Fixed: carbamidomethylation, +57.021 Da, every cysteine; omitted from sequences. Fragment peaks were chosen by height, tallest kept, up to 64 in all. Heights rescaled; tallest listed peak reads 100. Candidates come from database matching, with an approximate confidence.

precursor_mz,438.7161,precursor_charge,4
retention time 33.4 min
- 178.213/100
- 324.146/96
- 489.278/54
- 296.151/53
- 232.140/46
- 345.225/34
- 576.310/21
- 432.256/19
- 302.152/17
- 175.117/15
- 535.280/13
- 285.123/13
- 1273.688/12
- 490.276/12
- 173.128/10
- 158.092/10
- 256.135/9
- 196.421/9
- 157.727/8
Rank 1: HGVSHK[GG]VDDSSGSIGR (90%)
PTMs: a diglycine remnant of ubiquitin on K6 | Calculated monoisotopic mass: 1750.8347 Da | Share of listed intensity explained: 36% | From protein: Glycine--tRNA ligase (GARS1, P41250) | Order not fixed by the main ion series: H1-S10
Interpreted peaks:
y1: 175.117
y2: 232.140
y3: 345.225
y4: 432.256
y5: 489.278
y6: 576.310
y1-17: 158.092

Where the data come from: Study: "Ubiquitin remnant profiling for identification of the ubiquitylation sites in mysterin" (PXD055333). The sample material stems from Homo sapiens. Sample details: strain: HEK293T; material: cells; genotype: mysterin RING finger and RZ finger mutant (H4014N/H4509A) overexpression; extract: K-ε-GG ubiquitin remnant peptide enrichment. Digestion protease: trypsin. The measurements used Orbitrap Fusion Lumos as the mass spectrometer and HCD for fragmentation.